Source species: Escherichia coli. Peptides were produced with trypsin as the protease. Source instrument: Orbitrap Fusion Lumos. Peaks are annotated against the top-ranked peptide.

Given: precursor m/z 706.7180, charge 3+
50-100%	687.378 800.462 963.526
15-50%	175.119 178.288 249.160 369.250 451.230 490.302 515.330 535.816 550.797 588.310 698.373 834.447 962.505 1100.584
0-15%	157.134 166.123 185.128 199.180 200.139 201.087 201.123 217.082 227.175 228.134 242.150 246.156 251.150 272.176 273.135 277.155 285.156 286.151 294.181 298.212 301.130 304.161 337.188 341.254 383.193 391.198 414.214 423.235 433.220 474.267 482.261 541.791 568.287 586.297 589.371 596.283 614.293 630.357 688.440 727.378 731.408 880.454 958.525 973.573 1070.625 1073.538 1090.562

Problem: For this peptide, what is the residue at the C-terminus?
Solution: Residue: arginine (R).

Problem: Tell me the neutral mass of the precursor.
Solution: The expression (m/z − 1.00728) × 3 evaluates to 2117.132 Da.

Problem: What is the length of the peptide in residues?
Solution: 20 residues long.

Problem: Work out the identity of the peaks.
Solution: y1 +R (175.12), y2 +E (304.16), y4 +AV (474.27), y5 +N (588.31), y6 +V (687.38), y7 +F (834.45), y8 +Q (962.51), y9 +Q (1090.56), b2 +LA (185.13), b3 +L (298.21), b4 +A (369.25), y2-H2O (286.15), y9-NH3 (1073.54), a2 (157.13), a4 (341.25), int. VNA (285.16)

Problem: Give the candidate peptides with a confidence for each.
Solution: {"LALAILSGMSAQQFVNAVER": "99%"}

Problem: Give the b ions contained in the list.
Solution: b2, b3 and b4.